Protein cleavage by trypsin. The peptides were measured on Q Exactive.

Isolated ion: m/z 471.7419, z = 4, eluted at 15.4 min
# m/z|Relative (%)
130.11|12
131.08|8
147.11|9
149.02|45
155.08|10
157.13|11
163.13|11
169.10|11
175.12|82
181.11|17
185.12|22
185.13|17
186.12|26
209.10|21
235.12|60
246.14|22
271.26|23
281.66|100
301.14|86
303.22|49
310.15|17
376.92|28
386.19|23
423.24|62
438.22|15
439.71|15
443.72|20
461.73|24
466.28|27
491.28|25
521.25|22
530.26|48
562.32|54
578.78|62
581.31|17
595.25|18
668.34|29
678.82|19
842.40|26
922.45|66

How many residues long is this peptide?
Residue count: 19.

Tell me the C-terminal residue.
Arginine (R).

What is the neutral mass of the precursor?
1882.938 Da, i.e. (m/z − 1.00728) × 4.

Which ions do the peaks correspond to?
157.13 a_2 | 175.12 y_1 | 185.13 b_2 | 186.12 internal GK | 235.12 internal PH | 246.14 y_4^2 | 281.66 y_5^2 | 303.22 y_2 | 386.19 y_11^3 | 461.73 y_9^2 | 491.28 y_4 | 521.25 y_10-18^2 | 530.26 y_10^2 | 562.32 y_5 | 578.78 y_11^2 | 595.25 internal PHSASD | 678.82 y_13^2 | 922.45 y_9

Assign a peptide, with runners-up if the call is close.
{"LAGKGTAEPHSASDAGMKR": "99%"}